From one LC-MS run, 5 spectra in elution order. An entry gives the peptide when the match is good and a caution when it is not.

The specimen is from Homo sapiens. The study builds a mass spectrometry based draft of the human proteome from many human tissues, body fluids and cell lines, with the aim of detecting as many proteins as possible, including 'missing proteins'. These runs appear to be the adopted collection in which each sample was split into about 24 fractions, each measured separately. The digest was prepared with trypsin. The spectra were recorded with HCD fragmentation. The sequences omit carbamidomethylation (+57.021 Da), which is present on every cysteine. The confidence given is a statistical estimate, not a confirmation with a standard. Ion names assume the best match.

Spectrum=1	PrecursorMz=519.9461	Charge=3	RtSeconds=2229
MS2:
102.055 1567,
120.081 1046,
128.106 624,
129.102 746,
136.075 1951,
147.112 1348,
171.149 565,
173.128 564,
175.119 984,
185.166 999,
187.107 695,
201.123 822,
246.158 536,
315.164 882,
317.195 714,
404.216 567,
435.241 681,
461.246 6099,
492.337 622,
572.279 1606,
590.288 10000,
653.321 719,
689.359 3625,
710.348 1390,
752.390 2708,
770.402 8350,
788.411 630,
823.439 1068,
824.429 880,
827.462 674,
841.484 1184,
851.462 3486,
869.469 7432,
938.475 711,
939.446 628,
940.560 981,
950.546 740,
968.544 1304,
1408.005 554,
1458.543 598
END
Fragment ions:
175.119 y(1) +R
246.158 y(2) +A
317.195 y(3) +A
461.246 y(5) +GS
590.288 y(6) +E
689.359 y(7) +V
770.402 b(6)
869.469 b(7) +V
435.241 b(7)^2
968.544 b(8) +V
572.279 y(6)-H2O
752.390 b(6)-H2O
851.462 b(7)-H2O
950.546 b(8)-H2O
102.055 Imm-E
Ranking:
1) (ac)-TIRDLEVVEGSAAR, confident
Mods: acetylation on the N-terminus

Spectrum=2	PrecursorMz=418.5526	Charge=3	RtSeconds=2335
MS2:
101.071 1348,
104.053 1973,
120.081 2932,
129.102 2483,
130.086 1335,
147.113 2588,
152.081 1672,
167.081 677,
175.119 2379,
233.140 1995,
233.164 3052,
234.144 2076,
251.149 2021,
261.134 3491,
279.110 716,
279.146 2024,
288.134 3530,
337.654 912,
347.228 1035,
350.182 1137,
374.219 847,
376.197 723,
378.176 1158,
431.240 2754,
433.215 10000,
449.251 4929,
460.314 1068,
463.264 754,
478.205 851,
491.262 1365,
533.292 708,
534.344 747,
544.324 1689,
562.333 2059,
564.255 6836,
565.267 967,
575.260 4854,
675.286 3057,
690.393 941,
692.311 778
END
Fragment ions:
175.119 y(1) +R
376.197 y(3) +SN
433.215 y(4) +G
564.255 y(5) +M
692.311 y(6) +Q
279.146 b(2) +(ac)-HV
449.251 b(4) +IG
562.333 b(5) +L
690.393 b(6) +Q
675.286 y(6)-NH3
337.654 y(6)-H2O^2
261.134 b(2)-H2O
374.219 b(3)-H2O
431.240 b(4)-H2O
544.324 b(5)-H2O
152.081 a(1)
251.149 a(2)
101.071 Imm-Q
104.053 Imm-M
Ranking:
1) (ac)-HVIGLQMGSNR, confident
Mods: acetylation on the N-terminus

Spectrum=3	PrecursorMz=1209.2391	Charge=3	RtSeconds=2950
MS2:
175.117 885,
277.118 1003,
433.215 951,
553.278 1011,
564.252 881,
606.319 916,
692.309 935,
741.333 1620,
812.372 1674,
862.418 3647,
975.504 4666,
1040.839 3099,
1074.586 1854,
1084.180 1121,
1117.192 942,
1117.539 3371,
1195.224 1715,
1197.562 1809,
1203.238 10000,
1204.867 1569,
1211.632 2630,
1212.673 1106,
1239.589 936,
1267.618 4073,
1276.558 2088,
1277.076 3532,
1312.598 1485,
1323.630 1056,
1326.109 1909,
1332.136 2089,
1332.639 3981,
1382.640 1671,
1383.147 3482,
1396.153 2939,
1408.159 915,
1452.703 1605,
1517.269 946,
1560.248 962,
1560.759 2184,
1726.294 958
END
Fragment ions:
175.117 y(1) +R
553.278 y(5)
741.333 y(7) +GM
812.372 y(8) +A
1312.598 y(13)
1267.618 y(25)^2
1332.136 y(26)^2 +E
1396.153 y(27)^2 +Q
1452.703 y(28)^2 +L
1560.248 y(30)^2 +SQ
1117.192 y(32)^3 +TE
277.118 b(2) +EF
1726.294 b(33)^2
1323.630 y(26)-NH3^2
1203.238 precursor-H2O^3
1332.639 y(26)^2+i
1560.759 y(30)^2+i
Ranking:
1) EFTESQLQEGKHVIGLQMGSNRGASQ(deam)AGMTGYGR, doubtful
2) EFTESQLQEGKHVIGLQMGSN(deam)RGASQAGMTGYGR, doubtful
3) EFTESQLQEGKHVIGLQ(deam)MGSNRGASQAGMTGYGR, doubtful
Localization is not certain.

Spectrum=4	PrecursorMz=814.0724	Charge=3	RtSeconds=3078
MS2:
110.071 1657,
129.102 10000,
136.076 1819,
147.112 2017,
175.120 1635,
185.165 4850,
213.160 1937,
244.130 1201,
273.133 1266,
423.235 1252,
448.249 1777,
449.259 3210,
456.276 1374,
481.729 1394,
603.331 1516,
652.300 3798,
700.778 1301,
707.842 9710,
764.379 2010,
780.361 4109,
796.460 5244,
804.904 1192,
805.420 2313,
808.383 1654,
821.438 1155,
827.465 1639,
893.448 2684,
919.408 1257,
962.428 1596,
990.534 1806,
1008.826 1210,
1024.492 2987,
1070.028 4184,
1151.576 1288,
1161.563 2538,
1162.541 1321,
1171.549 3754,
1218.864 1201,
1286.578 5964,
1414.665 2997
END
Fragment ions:
175.120 y(1) +R
423.235 y(3) +FT
652.300 y(6) +GGD
780.361 y(7) +Q
893.448 y(8) +I
1024.492 y(9) +M
1171.549 y(10) +F
1286.578 y(11) +D
1414.665 y(12) +K
707.842 y(12)^2
764.379 y(13)^2 +I
804.904 y(14)-H2O^2
805.420 y(14)-NH3^2
185.165 internal VI-CO
213.160 internal VI
244.130 internal KD
110.071 Imm-H
Ranking:
1) (carb)-N(deam)SKFHRVIKDFMIQGGDFTR, tentative
2) (carb)-NSKFHRVIKDFMIQGGDFTR at M+1, doubtful
A deamidated peptide is hard to tell from a heavier isotope of the unmodified one.

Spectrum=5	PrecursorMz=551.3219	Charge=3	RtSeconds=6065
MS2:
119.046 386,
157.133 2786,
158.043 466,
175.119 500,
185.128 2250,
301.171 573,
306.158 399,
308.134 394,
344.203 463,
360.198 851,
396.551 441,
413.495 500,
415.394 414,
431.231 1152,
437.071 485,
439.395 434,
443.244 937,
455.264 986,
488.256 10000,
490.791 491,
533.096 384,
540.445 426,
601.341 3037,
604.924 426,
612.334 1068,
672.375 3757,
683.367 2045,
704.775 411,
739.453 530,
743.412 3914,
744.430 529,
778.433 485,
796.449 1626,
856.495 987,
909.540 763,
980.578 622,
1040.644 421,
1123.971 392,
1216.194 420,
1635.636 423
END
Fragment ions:
175.119 y(1) +R
360.198 y(3) +AN
431.231 y(4) +A
488.256 y(5) +G
601.341 y(6) +L
301.171 y(6)^2
672.375 y(7) +A
743.412 y(8) +A
856.495 y(9) +L
185.128 b(2) +AL
612.334 b(7)
683.367 b(8) +A
796.449 b(9) +L
909.540 b(10) +L
980.578 b(11) +A
778.433 b(9)-H2O
157.133 a(2)
Ranking:
1) ALGAAVEALLAALGAANR, confident
Mods: none